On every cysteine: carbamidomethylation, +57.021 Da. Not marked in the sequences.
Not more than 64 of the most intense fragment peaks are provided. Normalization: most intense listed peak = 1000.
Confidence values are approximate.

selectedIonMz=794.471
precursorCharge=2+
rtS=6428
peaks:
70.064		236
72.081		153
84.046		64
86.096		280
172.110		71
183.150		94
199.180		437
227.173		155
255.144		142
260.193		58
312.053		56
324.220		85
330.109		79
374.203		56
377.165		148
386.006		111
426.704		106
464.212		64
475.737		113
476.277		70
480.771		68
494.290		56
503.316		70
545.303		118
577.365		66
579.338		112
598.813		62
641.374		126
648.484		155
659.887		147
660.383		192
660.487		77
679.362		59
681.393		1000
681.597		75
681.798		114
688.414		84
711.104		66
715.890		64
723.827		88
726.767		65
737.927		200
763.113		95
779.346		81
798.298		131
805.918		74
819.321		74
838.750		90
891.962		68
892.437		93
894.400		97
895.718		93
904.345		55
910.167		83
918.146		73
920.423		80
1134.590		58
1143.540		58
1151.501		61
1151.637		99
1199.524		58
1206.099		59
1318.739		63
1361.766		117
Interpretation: ILPIYK(carb)EVISELK
Chance of being right: 85%
Alternative assignments: -
Modified residues: carbamylation on K6
Elemental formula: C75H126N16O21
Calculated monoisotopic mass: 1586.9283 Da
Matched intensity: 43%
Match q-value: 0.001
Measured neutral mass: 1586.927 Da
Stretches of unproven order: P3-I4, Y5-E7, V8-I9, S10-E11, L12-K13
Fragment matches: 70.06 P immonium, 72.08 V immonium, 86.10 L/I immonium, 199.18 a2, 227.17 b2, 260.19 y2, 374.20 int PIY, 464.21 int YK(carb)E, 476.28 y4, 545.30 int PIYK(carb), 681.39 y11++, 688.41 y6, 737.93 y12++, 1134.59 y9-NH3, 1151.64 y9, 1361.77 y11

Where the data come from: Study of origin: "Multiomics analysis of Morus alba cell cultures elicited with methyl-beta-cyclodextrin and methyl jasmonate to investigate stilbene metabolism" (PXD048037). Organism(s): Morus alba. Lyophilized cells washed, phenol protein extraction, methanol/ammonium acetate precipitation, trypsin digestion, C18 cleanup; Agilent 1290 UHPLC with AdvanceBio Peptide mapping column, 3-40% ACN gradient, 6550 iFunnel Q-TOF, Auto MS/MS top 20, label-free. Sample details: material: suspension culture cells; extract: total protein, phenol extraction, tryptic digest. Proteins were digested with trypsin. The measurements used 6550 iFunnel Q-TOF LC/MS as the mass spectrometer and CID for fragmentation.